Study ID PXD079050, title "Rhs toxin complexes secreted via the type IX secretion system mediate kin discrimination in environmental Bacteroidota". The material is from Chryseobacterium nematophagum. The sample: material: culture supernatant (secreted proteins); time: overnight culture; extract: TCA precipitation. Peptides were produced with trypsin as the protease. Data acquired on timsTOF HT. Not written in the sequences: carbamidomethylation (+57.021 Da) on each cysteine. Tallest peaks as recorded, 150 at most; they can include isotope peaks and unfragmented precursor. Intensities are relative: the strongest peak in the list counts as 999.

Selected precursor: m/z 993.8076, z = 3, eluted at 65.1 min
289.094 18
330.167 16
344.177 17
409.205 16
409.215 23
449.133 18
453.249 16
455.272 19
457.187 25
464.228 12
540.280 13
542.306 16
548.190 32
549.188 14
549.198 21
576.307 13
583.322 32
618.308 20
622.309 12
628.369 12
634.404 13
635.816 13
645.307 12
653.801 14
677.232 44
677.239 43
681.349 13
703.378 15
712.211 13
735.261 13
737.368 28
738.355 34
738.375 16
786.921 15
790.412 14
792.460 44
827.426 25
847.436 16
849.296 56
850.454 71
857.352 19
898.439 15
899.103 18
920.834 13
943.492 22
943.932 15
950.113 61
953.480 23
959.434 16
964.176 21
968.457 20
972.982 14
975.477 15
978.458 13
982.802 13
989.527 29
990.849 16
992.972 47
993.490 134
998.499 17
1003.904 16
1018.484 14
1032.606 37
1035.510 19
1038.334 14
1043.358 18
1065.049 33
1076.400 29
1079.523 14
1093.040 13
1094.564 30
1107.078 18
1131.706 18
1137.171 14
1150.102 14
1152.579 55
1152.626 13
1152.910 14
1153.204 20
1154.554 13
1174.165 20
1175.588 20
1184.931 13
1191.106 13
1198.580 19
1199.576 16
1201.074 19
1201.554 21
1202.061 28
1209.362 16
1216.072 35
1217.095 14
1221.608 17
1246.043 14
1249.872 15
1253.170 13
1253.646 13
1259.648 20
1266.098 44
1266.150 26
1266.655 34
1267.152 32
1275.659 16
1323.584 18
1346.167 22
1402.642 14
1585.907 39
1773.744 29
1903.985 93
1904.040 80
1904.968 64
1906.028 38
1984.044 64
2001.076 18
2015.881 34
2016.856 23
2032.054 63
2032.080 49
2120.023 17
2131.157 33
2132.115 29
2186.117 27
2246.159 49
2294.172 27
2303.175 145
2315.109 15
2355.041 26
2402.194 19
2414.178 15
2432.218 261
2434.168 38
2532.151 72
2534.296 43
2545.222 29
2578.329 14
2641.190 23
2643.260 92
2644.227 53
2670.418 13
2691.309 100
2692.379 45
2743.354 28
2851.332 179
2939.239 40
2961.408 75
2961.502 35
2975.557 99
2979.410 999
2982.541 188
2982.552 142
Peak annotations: 409.205 [y3 +FDK], 738.355 [y6 +DTI], 847.436 [y14²⁺], 1903.985 [y16 +PL], 2032.054 [y18 +GA], 2131.157 [y19 +V], 2246.159 [y20 +D], 2303.175 [y21 +G], 2432.218 [y22 +E], 1266.150 [y23²⁺ +V], 2691.309 [y24 +C], 1346.167 [y24²⁺], 2851.332 [y25 +C], 289.094 [b3 +GAC], 449.133 [b4 +C], 548.190 [b5 +V], 677.239 [b6 +E], 849.296 [b8 +GD], 1076.400 [b11 +VGA], 1773.744 [b17], 943.932 [b18²⁺ +L], 2015.881 [b19 +E], 943.492 [y16-H2O²⁺], 2414.178 [y22-H2O], 2979.410 [p], 330.167 [LDT internal], 549.188 [b5 M+1], 549.198 [b5 M+1], 1266.655 [y23²⁺ M+1], 1267.152 [y23²⁺ M+2]
Candidates, best first: {"GACCVEGDVGAPLDKDELEILDTIFDK": "99%"}
Molecular formula: C127H203N31O47S2; Monoisotopic mass: 2978.3889 Da; Error: +4.0 ppm; Protein match: DUF3109 family protein (D1631_06495, A0A3M7TDM1); Protein positions: 27-53; Taxon: Chryseobacterium nematophagum; Order not fixed by the main ion series: G1-A2, G10-A11, P12-L13, D14-E17, D22-I24, F25-K27